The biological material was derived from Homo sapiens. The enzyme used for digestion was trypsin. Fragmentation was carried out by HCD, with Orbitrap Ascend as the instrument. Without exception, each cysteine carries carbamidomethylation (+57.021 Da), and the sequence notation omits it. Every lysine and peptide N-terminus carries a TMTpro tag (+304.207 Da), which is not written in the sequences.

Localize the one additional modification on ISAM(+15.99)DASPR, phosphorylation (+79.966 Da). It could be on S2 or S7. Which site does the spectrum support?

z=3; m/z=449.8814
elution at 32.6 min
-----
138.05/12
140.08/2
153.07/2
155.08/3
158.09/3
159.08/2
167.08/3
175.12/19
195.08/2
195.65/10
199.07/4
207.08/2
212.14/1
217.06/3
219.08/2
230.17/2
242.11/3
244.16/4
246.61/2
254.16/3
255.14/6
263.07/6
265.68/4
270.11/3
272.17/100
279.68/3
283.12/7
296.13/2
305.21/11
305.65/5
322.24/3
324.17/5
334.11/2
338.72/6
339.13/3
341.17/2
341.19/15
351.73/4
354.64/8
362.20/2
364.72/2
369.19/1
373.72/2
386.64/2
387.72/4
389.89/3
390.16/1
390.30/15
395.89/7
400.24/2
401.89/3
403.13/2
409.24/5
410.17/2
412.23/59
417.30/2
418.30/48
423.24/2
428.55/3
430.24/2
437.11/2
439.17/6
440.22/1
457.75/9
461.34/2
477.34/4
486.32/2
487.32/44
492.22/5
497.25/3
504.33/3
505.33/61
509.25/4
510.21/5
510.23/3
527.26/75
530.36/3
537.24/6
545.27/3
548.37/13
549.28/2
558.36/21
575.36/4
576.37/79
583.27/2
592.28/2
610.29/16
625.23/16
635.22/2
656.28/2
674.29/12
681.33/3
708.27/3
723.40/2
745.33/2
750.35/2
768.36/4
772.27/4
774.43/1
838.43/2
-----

The modification resides on S7; written in full, ISAM(+15.99)DAS(+79.97)PR. Take b2+ at 505.33, b3+ at 576.37 and y5+ at 625.23: this evidence fits S7 and not S2.

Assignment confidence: near certain, 99%
Annotation: y2+ (272.17), b3+ (576.37), y5-H3PO4+ (527.26), b2+ (505.33), y4-H3PO4+ (412.23), b1+ (418.30), b2-H2O+ (487.32), b3-H2O+ (558.36), y1+ (175.12), y5+ (625.23), a1+ (390.30), y3-H3PO4+ (341.19), a3+ (548.37), y6-H3PO4+ (674.29), whole tag (305.21), y6-CH4SO++ (354.64), y2-NH3+ (255.14), internal M(+15.99)D (263.07), y3+ (439.17), y4+ (510.21), y6+ (772.27), a2+ (477.34), y6-CH4SO+ (708.27), y1-NH3+ (158.09), y2-H2O+ (254.16), precursor-CH4SO+++ (428.55), internal SA (159.08), b4+ (723.40), internal AM(+15.99)D (334.11), y6++ (386.64), b5+ (838.43), y7-H3PO4+ (745.33), internal AM(+15.99) (219.08), b5-CH4SO+ (774.43)